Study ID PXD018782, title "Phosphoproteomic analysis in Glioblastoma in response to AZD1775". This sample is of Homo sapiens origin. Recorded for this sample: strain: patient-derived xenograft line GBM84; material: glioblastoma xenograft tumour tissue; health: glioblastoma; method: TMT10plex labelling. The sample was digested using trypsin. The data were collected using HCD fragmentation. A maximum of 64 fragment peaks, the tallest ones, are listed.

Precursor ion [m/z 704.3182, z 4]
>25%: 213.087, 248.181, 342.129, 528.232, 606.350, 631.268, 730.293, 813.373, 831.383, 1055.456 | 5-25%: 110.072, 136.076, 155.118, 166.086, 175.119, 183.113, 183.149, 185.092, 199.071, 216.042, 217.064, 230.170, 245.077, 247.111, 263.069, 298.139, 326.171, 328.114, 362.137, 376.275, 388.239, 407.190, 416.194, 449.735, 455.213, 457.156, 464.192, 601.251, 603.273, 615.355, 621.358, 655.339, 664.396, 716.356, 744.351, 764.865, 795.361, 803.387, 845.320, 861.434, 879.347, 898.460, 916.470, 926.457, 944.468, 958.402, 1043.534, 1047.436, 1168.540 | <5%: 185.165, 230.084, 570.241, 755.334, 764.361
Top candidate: [TMT6plex]-TGY[Phospho]LSIVM[Oxidation]DPDELPLDEHC[Carbamidomethyl]ER
Certainty: 99%
Also possible: none
Modified residues: a TMT 6/10/11-plex tag on the N-terminus, phosphorylation on Y3, oxidation on M8 and carbamidomethylation on C19 | Elemental formula: C114[13C]4H186N28[15N]O44PS2 | Bonds covered: 15 of 20 | Protein match: Vascular endothelial growth factor receptor 2 (KDR, P35968) | Residues whose order the peaks leave open: T1-G2, M8-D9, P10-E12, C19-E20
Identified fragments:
mz,ion
110.072,immonium H
136.076,immonium Y
175.119,y(1)
185.092,internal-DP-CO
213.087,internal-DP
216.042,immonium Y(ph)
230.170,whole tag
245.077,internal-DE
247.111,internal-VM[Oxidation]
263.069,internal-M[Oxidation]D
326.171,internal-PLD
328.114,internal-DPD
342.129,internal-PDE
362.137,internal-VM[Oxidation]D
388.239,b(2)
455.213,internal-PDEL
457.156,internal-DPDE
464.192,y(3)
528.232,y(8)++
601.251,y(4)
603.273,a(3)
631.268,b(3)
716.356,a(4)
730.293,y(5)
744.351,b(4)
755.334,y(12)++
803.387,a(5)
813.373,b(5)-H2O
831.383,b(5)
845.320,y(6)
916.470,a(6)
926.457,b(6)-H2O
944.468,b(6)
958.402,y(7)
1043.534,b(7)
1055.456,y(8)
1168.540,y(9)